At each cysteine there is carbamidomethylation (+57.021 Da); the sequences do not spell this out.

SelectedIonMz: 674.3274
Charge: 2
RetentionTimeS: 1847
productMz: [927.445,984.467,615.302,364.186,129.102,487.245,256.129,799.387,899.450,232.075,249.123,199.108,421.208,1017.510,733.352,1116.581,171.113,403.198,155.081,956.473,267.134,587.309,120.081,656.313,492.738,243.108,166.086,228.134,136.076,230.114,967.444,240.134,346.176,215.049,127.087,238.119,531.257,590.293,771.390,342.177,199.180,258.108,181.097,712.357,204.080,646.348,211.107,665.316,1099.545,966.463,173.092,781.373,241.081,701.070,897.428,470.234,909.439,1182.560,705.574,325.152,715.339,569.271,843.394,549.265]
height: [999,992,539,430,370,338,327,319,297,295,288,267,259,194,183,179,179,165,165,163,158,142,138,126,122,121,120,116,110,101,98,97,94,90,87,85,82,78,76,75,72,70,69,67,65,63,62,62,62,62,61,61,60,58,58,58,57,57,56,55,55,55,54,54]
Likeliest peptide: ACVRQPSQGPTF (99%)
Formula: C57H90N18O18S; Calculated mass: 1346.6401 Da; Mass error: +0.1 ppm; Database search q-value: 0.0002; Protein match: C-1-tetrahydrofolate synthase, cytoplasmic (MTHFD1, P11586); Position in protein: 407-418; Taxon: Homo sapiens; Precursor neutral mass: 1346.640 Da; Order not fixed by the main ion series: A1-C2
Fragment ions:
ion	m/z
Imm-F	120.08
internal GP-28	127.09
internal GP	155.08
y1	166.09
internal PT-28	171.11
internal PT-18	181.10
internal PT	199.11
a2	204.08
b2	232.08
internal GPT-18	238.12
y2-18	249.12
internal GPT	256.13
y2	267.13
y3-18	346.18
y3	364.19
y4-18	403.20
y4	421.21
b4	487.25
b9(2+)	492.74
y5-18	531.26
y5	549.27
a5	587.31
b5	615.30
precursor-18(2+)	665.32
b6	712.36
y7-18	715.34
y7	733.35
a7	771.39
b7-18	781.37
b7	799.39
y8-18	843.39
a8	899.45
b8-18	909.44
b8	927.45
a9	956.47
b9-18	966.46
b9-17	967.44
b9	984.47
y9	1017.51
y10-17	1099.55
y10	1116.58
b11	1182.56

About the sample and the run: The sample was sourced from Homo sapiens. Recorded for this sample: strain: HEK 293T; extract: chymotrypsin digest. The digestion used chymotrypsin. Spectra from Q Exactive, fragmentation method HCD.